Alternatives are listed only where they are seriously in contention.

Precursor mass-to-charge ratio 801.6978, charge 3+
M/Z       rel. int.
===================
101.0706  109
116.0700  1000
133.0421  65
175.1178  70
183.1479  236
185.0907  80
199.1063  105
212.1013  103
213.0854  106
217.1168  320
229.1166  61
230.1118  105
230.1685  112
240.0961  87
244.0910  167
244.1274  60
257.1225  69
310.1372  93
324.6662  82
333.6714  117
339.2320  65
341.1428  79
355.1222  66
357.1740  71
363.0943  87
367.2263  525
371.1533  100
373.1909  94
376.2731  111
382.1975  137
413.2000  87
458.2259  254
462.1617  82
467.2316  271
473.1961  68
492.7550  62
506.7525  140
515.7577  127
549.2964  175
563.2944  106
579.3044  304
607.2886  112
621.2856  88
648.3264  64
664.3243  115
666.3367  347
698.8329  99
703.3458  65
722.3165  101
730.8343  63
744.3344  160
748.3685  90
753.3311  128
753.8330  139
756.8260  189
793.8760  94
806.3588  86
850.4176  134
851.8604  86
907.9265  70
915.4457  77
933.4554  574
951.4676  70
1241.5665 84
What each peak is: 101.0706 imm(Q); 116.0700 y1+; 133.0421 imm(C(cam)); 185.0907 int(SP); 199.1063 y2-H2O+; 212.1013 int(QT-H2O); 213.0854 int(PD); 217.1168 y2+; 229.1166 int(LD); 230.1118 int(QT); 230.1685 cleaved tag; 244.0910 int(DQ); 257.1225 int(QQ); 324.6662 b4-H2O++; 333.6714 b4++; 339.2320 a1+; 357.1740 int(LDQ); 363.0943 int(SDC(cam)); 367.2263 b1+; 373.1909 b5-H2O++; 382.1975 b5++; 413.2000 int(PISD); 462.1617 int(SDC(cam)V); 467.2316 b7-H3PO4++; 473.1961 int(DQQT); 515.7577 b8-H3PO4++; 579.3044 b3+; 621.2856 b9++; 648.3264 b4-H2O+; 666.3367 b4+; 722.3165 b11++; 850.4176 b6+; 851.8604 b13++; 933.4554 b7-H3PO4+; 1241.5665 b9+
Candidates, best first:
1. (tmt)-HPDSPST(ph)PISDC(cam)VLDQQTP (confidence 0.95)
Modified residues: a TMT 6/10/11-plex tag on the N-terminus, phosphorylation on T7 and carbamidomethylation on C12
Elemental formula: C95[13C]4H157N25[15N]O39PS
Monoisotopic mass: 2402.0664 Da
Share of listed intensity explained: 65%
Backbone bonds with an ion: 10 of 18
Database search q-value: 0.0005
Source protein: SH2B adapter protein 1 isoform X2 (sh2b1, A0AC58ITS2)
Location: 840-858
Residues whose order the peaks leave open: P2-D3, T7-I9, S10-D11, C12-V13, L14-Q17

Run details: The sample derives from Danio rerio. Experimental condition: material: liver; extract: IMAC phosphopeptide enrichment; tmt mix: wild type and elovl6 knockout livers. Enzyme used for proteolysis: trypsin. Acquisition details: instrument Q Exactive Plus, fragmentation HCD.